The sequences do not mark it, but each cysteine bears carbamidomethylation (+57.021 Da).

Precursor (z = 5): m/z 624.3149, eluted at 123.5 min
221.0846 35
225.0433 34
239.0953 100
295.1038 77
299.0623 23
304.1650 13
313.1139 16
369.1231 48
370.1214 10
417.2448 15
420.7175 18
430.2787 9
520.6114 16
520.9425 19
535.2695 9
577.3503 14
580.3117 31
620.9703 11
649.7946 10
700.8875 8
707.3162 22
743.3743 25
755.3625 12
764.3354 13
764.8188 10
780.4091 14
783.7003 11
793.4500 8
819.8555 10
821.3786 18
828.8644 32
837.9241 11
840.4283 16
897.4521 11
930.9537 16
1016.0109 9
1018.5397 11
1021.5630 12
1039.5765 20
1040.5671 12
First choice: VGFVMTHDSIGLGEDGPTHQPVEHFAALR, probability 90%
Mods: none; Mass error: +7.8 ppm; Share of listed intensity explained: 25%; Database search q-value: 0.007; Residues whose order the peaks leave open: V1-F3, V4-I10, G11-L12, G13-E14, G16-Q20, P21-H24, A26-R29
Annotation:
221.0846 35 = none
225.0433 34 = none
239.0953 100 = none
295.1038 77 = none
299.0623 23 = none
304.1650 13 = b3
313.1139 16 = none
369.1231 48 = none
370.1214 10 = none
417.2448 15 = none
420.7175 18 = none
430.2787 9 = y4
520.6114 16 = y14^3
520.9425 19 = y14^3 isotope
535.2695 9 = b10-18^2
577.3503 14 = y5
580.3117 31 = none
620.9703 11 = y17^3
649.7946 10 = none
700.8875 8 = none
707.3162 22 = none
743.3743 25 = y13-17^2
755.3625 12 = none
764.3354 13 = none
764.8188 10 = none
780.4091 14 = y14^2
783.7003 11 = none
793.4500 8 = none
819.8555 10 = none
821.3786 18 = none
828.8644 32 = none
837.9241 11 = y15^2
840.4283 16 = none
897.4521 11 = none
930.9537 16 = y17^2
1016.0109 9 = y19^2
1018.5397 11 = none
1021.5630 12 = y9-18
1039.5765 20 = y9
1040.5671 12 = none

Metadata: Peptides were produced with trypsin as the protease. The mass spectrometer used for acquisition was Q Exactive.